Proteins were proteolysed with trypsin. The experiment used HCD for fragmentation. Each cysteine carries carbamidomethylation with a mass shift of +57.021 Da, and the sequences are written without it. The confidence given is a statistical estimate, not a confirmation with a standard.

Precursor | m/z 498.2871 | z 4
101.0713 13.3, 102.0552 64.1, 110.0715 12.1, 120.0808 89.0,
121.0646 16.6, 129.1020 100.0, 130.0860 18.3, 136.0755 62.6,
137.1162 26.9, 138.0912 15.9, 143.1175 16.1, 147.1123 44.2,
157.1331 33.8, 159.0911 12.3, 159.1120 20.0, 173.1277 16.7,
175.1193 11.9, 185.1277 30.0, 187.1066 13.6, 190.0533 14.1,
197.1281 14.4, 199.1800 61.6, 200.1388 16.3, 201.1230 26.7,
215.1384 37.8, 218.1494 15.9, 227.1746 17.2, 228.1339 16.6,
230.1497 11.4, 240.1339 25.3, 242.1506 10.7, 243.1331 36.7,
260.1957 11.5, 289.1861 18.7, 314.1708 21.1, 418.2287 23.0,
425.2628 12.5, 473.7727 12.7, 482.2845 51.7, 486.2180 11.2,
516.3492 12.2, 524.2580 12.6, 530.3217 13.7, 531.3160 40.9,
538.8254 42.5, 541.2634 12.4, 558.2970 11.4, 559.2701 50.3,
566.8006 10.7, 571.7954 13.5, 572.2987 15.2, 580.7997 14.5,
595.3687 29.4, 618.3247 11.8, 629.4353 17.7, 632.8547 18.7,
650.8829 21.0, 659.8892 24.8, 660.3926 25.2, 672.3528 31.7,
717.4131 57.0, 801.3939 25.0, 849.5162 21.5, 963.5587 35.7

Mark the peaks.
{"147.1123": "y1 +K", "260.1957": "y2 +I", "516.3492": "y4 +QK", "629.4353": "y5 +I", "849.5162": "y7 +GY", "425.2628": "y7(2+)", "963.5587": "y8 +N", "482.2845": "y8(2+)", "538.8254": "y9(2+) +I", "595.3687": "y10(2+) +L", "659.8892": "y11(2+) +E", "230.1497": "b2 +TK", "559.2701": "b5 +EEA", "672.3528": "b6 +L", "801.3939": "b7 +E", "129.1020": "y1-18", "130.0860": "y1-17", "473.7727": "y8-17(2+)", "650.8829": "y11-18(2+)", "541.2634": "b5-18", "314.1708": "internal EAL", "101.0713": "Q immonium", "102.0552": "E immonium", "136.0755": "Y immonium", "660.3926": "y11(2+) 13C"}

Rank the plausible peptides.
TKEEALELINGYIQKIK
Confidence: confident

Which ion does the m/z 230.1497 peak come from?
It is b2 at m/z 230.1497: the first 2 residues (TK), charge 1+.

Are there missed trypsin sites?
2; cleavage was missed after K2 and K15.

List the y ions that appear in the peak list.
y1, y2, y4, y5, y7, y8, y9, y10 and y11.

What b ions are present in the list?
b2, b5, b6 and b7.